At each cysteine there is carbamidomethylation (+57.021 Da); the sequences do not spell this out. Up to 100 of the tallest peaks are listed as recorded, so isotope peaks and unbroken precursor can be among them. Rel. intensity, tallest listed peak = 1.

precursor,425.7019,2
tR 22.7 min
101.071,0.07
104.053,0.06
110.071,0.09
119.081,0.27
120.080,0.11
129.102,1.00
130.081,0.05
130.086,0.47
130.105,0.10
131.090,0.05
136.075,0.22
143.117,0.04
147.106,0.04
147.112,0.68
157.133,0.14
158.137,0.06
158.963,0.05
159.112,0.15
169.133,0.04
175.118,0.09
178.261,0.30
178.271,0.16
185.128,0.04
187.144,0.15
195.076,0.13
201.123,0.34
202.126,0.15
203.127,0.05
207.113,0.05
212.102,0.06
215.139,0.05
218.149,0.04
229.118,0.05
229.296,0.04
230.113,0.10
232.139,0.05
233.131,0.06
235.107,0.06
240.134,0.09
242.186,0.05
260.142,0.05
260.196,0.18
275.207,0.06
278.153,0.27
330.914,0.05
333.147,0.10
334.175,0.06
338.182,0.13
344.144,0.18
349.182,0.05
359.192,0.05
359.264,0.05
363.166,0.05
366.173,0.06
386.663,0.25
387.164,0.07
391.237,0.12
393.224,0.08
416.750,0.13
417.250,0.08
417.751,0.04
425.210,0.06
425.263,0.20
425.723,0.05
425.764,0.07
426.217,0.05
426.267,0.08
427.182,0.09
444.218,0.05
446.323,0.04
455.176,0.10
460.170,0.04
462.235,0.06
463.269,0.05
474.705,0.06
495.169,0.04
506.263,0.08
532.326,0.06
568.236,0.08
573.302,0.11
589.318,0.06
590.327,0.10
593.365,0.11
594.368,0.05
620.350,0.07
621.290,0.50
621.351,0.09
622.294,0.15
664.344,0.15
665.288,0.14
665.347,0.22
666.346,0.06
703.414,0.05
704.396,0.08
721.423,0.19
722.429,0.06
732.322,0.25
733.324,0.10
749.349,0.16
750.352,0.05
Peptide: TQDDLMK 0.99
Formula: C34H59N9O14S | Theoretical neutral mass: 849.3902 Da | Error: -1.1 ppm | Explained intensity: 39% | Backbone bonds with an ion: 6 of 6 | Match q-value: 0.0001 | Protein: Erythrocyte membrane protein band 4.1 like 3 (EPB41L3, A0A2I3LM92) | Residues: 700-706 | Neutral mass: 849.389 Da | Order not shown by the fragments: none
Peak labels: {"147.112": "y1", "278.153": "y2", "391.237": "y3", "506.263": "y4", "621.290": "y5", "749.349": "y6", "230.113": "b2", "460.170": "b4", "129.102": "y1-H2O", "130.086": "y1-NH3", "260.142": "y2-H2O", "732.322": "y6-NH3", "366.173": "y6-H2O 2+", "212.102": "b2-H2O", "344.144": "int(DDL)", "101.071": "Imm-Q", "104.053": "Imm-M", "130.105": "y1-H2O isotope", "131.090": "y1-NH3 isotope", "622.294": "y5 isotope", "733.324": "y6-NH3 isotope", "750.352": "y6 isotope"}

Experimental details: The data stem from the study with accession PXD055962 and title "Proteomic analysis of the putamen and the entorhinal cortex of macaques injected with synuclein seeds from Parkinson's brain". Enzyme: trypsin. MS instrument: Orbitrap Fusion Lumos | fragmentation: HCD.